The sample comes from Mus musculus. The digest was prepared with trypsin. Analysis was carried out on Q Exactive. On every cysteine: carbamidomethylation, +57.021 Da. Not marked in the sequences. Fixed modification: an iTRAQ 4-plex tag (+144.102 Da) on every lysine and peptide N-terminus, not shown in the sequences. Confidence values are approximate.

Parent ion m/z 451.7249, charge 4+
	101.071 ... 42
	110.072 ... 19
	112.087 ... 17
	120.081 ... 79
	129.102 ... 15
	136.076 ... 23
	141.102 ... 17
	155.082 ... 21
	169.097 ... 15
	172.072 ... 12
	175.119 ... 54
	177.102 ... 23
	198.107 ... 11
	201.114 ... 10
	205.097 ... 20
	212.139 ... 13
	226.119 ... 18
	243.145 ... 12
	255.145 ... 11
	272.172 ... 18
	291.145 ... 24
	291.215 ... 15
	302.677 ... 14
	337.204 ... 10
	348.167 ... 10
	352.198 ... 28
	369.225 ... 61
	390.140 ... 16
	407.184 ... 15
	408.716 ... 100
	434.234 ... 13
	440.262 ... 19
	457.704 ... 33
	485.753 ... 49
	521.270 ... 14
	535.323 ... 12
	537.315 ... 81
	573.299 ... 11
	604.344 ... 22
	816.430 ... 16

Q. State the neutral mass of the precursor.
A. Subtract 1.00728 from the m/z and multiply the result by 4: 1802.870 Da.

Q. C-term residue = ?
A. It is arginine (R).

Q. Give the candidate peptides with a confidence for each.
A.
1) RPHS[+79.9663]PDPGAQPAPPR, probability 0.99

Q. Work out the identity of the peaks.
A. 101.071 (imm. Q); 110.072 (imm. H); 112.087 (imm. R-NH3); 141.102 (int. PA-CO); 155.082 (int. PG); 169.097 (int. PA); 175.119 (y1); 226.119 (int. QP); 255.145 (y2-NH3); 272.172 (y2); 302.677 (b4-H3PO4 2+); 352.198 (y3-NH3); 369.225 (y3); 408.716 (b6-H3PO4 2+); 440.262 (y4); 457.704 (b6 2+); 485.753 (b8-H3PO4 2+); 521.270 (b9-H3PO4 2+); 535.323 (b3); 537.315 (y5); 604.344 (b4-H3PO4); 816.430 (b6-H3PO4)

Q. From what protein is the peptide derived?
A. Selenoprotein N (Selenon, D3Z2R5), residues 10 to 24.